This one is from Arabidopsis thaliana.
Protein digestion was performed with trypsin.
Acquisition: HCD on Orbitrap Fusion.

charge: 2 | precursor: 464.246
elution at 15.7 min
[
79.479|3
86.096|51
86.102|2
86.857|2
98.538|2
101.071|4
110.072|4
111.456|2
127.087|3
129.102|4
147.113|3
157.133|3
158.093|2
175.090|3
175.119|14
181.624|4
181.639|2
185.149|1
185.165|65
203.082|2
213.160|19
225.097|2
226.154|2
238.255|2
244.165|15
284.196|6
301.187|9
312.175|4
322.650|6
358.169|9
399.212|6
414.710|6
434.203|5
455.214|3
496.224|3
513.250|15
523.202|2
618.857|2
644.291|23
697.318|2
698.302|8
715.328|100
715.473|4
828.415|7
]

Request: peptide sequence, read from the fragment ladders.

Precursor m/z 464.246, charge 2+, neutral mass 926.477 Da.

The y ladder begins at 19.018 (water plus a proton) and is read from the C-terminus:
y1 175.119: +156.101 = R
y2 312.175: +137.056 = H
y3 399.212: +87.037 = S
y4 513.250: +114.038 = N
y5 644.291: +131.041 = M
y6 715.328: +71.037 = A
y7 828.415: +113.087 = L/I
From the last y ion to the whole peptide (MH+): 99.07 = V

Series: b; read from: N-terminus; start: a proton (1.007):
b2 213.160: +212.153 = maybe L/I + V; order not shown
b3 284.196: +71.036 = A

The peptide assignment is VIAMNSHR, for which the calculated mass is 926.476 Da. Caveat: nothing in these steps tells L from I.

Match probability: 99%
Peak identities:
y1+: 175.119
y2+: 312.175
y3+: 399.212
y4+: 513.250
y5+: 644.291
y5++: 322.650
y6+: 715.328
y6++: 358.169
y7+: 828.415
y7++: 414.710
b2+: 213.160
b3+: 284.196
y1-NH3+: 158.093
y4-NH3+: 496.224
y6-H2O+: 697.318
y6-NH3+: 698.302
a2+: 185.165
int(SH): 225.097
imm(L/I): 86.096
imm(H): 110.072